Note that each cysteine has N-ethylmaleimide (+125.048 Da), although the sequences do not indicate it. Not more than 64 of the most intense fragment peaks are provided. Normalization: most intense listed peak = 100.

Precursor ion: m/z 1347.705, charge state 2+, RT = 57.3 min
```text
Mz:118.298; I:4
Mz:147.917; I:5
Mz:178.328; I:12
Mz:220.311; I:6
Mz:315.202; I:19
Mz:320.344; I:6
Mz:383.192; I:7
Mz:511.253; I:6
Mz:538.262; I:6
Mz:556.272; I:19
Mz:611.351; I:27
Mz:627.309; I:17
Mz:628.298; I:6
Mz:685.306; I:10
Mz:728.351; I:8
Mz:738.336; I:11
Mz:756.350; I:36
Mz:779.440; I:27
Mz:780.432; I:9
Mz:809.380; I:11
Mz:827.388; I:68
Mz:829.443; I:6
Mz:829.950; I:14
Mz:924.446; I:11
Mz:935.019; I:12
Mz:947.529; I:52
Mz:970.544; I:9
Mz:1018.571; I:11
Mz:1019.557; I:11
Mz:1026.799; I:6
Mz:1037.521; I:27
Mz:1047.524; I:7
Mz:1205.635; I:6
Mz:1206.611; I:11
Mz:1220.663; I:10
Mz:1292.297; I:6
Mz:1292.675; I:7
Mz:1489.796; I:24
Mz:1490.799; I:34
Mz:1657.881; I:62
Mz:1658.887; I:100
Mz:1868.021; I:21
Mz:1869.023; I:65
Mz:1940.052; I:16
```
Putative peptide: AAGVEGAAEAPIPAPTATTAPAPAPAQPAK
Assignment confidence: 0.90
Molecular formula: C119H192N32O39
Bond coverage: 13 of 29
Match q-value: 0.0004
Protein: Uncharacterized protein (FGENESH: predicted gene_9.258, A0A0K3CPD6)
Position in protein: 266-295
Assignments:
ion	m/z
y18 13C	1658.887
b10	827.388
y18	1657.881
y10	947.529
b9	756.350
y16 13C	1490.799
y6	611.351
y8	779.440
b12	1037.521
y16	1489.796
y20	1868.021
b7	556.272
y3	315.202
b8	627.309
b11	924.446
b10-H2O	809.380
b9-H2O	738.336
y11	1018.571
y13	1220.663
y18^2+	829.443
b7-H2O	538.262

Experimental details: Species in the dataset: Yarrowia lipolytica and Rhodotorula toruloides. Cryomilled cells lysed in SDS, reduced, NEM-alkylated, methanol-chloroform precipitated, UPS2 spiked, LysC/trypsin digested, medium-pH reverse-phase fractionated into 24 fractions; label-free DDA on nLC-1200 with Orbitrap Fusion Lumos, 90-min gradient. The sample: strain: IFO0880; material: cells; method: label-free data-dependent acquisition, Orbitrap Fusion Lumos. Digestion protease: trypsin. The fragments were produced by HCD.